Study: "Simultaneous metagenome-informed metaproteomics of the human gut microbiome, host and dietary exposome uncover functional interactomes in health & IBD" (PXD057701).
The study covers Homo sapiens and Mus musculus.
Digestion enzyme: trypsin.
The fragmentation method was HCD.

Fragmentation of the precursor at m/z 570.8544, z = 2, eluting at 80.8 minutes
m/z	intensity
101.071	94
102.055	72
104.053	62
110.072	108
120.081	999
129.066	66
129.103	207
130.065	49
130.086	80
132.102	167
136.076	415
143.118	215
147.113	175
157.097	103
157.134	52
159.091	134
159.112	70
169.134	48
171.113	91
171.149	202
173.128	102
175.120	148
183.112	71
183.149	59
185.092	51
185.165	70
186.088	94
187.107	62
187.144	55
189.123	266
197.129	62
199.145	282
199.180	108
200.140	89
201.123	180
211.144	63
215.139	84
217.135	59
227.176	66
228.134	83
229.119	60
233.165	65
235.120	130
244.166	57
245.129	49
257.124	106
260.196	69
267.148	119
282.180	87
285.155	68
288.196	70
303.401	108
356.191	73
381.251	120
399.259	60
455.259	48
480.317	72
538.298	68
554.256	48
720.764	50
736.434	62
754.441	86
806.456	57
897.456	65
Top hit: VVVTVAGQVVGL
Match probability: 99%
Mods: none; Elemental formula: C52H93N13O15; Theoretical neutral mass: 1139.6914 Da; Matched intensity: 22%; Backbone bonds with an ion: 6 of 11; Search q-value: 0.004; Taxon: Mus musculus; Termini: one end was not made by the enzyme
Matched peaks:
101.071	94	immonium Q
102.055	72	n/a
104.053	62	n/a
110.072	108	n/a
120.081	999	n/a
129.066	66	n/a
129.103	207	n/a
130.065	49	n/a
130.086	80	n/a
132.102	167	y1
136.076	415	n/a
143.118	215	n/a
147.113	175	n/a
157.097	103	n/a
157.134	52	n/a
159.091	134	n/a
159.112	70	n/a
169.134	48	n/a
171.113	91	y2-H2O
171.149	202	a2
173.128	102	n/a
175.120	148	n/a
183.112	71	n/a
183.149	59	n/a
185.092	51	n/a
185.165	70	n/a
186.088	94	n/a
187.107	62	n/a
187.144	55	n/a
189.123	266	y2
197.129	62	n/a
199.145	282	b2
199.180	108	n/a
200.140	89	n/a
201.123	180	n/a
211.144	63	n/a
215.139	84	n/a
217.135	59	n/a
227.176	66	n/a
228.134	83	n/a
229.119	60	n/a
233.165	65	n/a
235.120	130	n/a
244.166	57	n/a
245.129	49	n/a
257.124	106	n/a
260.196	69	n/a
267.148	119	n/a
282.180	87	n/a
285.155	68	n/a
288.196	70	y3
303.401	108	n/a
356.191	73	n/a
381.251	120	b4-H2O
399.259	60	b4
455.259	48	n/a
480.317	72	b5-H2O
538.298	68	n/a
554.256	48	n/a
720.764	50	n/a
736.434	62	b8-H2O
754.441	86	b8
806.456	57	n/a
897.456	65	n/a